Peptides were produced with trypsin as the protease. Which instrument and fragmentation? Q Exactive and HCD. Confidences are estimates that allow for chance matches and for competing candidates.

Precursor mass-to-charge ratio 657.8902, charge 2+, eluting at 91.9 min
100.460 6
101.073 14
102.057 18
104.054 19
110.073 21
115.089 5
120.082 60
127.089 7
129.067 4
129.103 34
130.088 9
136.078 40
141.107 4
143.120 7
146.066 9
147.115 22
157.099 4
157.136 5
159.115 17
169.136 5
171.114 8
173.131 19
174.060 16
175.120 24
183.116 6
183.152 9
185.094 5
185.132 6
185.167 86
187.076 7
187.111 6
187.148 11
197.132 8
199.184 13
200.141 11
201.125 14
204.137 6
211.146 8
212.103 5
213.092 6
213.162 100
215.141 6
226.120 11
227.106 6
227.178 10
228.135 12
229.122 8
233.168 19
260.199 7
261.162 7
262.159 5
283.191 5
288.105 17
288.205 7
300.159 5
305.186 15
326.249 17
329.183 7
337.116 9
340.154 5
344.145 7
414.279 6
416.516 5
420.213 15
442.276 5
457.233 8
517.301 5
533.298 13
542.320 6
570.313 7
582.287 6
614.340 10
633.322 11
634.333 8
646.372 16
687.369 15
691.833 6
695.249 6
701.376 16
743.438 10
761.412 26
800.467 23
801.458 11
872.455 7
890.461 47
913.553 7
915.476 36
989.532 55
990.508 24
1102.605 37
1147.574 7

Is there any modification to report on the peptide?
The answer is no.

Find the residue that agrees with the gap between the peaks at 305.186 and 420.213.
The gap is 115.027, which matches aspartate (D), residue mass 115.027.

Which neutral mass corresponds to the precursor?
Mass (neutral) 1313.766 Da, computed as (m/z − 1.00728) × 2.

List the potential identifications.
VLIVEDIIDTGK (99%)

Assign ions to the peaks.
| m/z | ion |
|---|---|
| 147.12 | y1 +K |
| 204.14 | y2 +G |
| 305.19 | y3 +T |
| 420.21 | y4 +D |
| 533.30 | y5 +I |
| 761.41 | y7 +DI |
| 890.46 | y8 +E |
| 989.53 | y9 +V |
| 1102.61 | y10 +I |
| 213.16 | b2 +VL |
| 326.25 | b3 +I |
| 129.10 | y1-H2O |
| 130.09 | y1-NH3 |
| 187.11 | y2-NH3 |
| 872.46 | y8-H2O |
| 185.17 | a2 |
| 457.23 | int(IVED) |
| 102.06 | imm(E) |